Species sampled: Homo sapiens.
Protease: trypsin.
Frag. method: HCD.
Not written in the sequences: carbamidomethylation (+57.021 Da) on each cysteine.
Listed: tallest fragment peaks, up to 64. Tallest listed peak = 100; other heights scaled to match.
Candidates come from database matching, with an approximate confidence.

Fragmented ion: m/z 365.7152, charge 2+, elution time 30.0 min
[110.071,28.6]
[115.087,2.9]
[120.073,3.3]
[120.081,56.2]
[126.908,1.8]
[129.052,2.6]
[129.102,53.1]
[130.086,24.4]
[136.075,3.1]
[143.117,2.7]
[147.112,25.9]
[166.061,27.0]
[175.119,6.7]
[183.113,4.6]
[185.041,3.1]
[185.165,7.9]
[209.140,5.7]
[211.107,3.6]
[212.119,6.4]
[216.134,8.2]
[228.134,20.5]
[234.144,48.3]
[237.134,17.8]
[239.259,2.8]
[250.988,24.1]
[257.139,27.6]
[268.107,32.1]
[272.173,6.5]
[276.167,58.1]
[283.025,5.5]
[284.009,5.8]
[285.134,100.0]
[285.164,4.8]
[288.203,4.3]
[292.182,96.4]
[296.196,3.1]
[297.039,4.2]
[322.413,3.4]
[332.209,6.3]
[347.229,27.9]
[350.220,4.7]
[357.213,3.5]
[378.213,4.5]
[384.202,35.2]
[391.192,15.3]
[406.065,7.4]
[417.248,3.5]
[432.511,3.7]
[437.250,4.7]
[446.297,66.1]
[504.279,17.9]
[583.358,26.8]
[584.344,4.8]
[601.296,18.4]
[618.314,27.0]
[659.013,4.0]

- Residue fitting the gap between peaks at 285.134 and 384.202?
  The observed gap, 99.068, agrees with the residue mass of valine (V), 99.068.

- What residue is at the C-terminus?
  Residue: lysine (K).

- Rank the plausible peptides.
    FHVLSK: 98%

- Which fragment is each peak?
  285.13  b2+
292.18  y5++
446.30  y4+
120.08  imm F
129.10  y1-H2O+
234.14  y2+
384.20  b3+
110.07  imm H
347.23  y3+
257.14  a2+
583.36  y5+
147.11  y1+
130.09  y1-NH3+
237.13  int HV
216.13  y2-H2O+
209.14  int HV-CO
350.22  int HVL
437.25  int HVLS

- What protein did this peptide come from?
  Protein AATF (AATF, Q9NY61), residues 517 to 522.

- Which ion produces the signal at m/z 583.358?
  For m/z 583.358, the assignment is y5+: the last 5 residues (HVLSK), charge 1+.

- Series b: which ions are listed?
  b2 and b3.

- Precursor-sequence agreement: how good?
  The calculated value is m/z 365.7160, and the resulting error is -2.1 ppm.